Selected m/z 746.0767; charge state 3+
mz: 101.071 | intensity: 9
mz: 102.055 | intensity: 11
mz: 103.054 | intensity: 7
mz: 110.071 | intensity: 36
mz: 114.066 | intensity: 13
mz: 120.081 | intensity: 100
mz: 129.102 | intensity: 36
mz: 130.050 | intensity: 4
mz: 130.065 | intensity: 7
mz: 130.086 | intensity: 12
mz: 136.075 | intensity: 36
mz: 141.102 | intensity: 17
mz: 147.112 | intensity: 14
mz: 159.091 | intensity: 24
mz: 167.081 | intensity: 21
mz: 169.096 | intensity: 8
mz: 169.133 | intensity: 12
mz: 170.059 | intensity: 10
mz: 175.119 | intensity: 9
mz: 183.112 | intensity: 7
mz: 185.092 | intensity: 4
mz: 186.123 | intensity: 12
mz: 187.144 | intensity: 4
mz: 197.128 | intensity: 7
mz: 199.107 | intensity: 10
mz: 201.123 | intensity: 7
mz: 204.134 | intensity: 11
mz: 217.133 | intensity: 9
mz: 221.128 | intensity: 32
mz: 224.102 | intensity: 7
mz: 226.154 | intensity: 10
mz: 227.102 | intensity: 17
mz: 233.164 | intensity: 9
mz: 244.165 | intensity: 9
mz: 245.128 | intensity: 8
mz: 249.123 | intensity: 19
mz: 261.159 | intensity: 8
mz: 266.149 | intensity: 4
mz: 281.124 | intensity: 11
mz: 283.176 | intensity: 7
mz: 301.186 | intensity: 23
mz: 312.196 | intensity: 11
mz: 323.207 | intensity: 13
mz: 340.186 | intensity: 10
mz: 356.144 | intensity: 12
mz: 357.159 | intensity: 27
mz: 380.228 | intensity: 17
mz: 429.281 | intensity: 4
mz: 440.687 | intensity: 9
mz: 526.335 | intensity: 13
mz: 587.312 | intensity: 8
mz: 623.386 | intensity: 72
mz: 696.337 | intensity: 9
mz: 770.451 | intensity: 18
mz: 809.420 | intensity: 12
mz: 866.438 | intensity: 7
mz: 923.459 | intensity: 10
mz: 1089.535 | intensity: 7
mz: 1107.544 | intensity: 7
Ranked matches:
#1 C(cam)PVPELLGGPSVFIFPPK(cam)PK (toss-up)
#2 C(cam)PVPELLGGPSVFIFPPKPK(cam) (long shot)
Too few site-determining ions to place the modification firmly.
Marked peaks, taking the likeliest candidate:
mz,ion
147.112,y1
244.165,y2
429.281,y3
526.335,y4
623.386,y5
312.196,y5++
770.451,y6
357.159,b3
696.337,b6
809.420,b7
866.438,b8
923.459,b9
1107.544,b11
129.102,y1-H2O
130.086,y1-NH3
226.154,y2-H2O
1089.535,b11-H2O
340.186,internal-PEL
380.228,internal-PPK(cam)
102.055,immonium E
120.081,immonium F

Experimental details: Sample species: Rattus norvegicus. The sample: method: nanoLC-MS/MS, data-dependent acquisition, label-free. Protein digestion was performed with trypsin.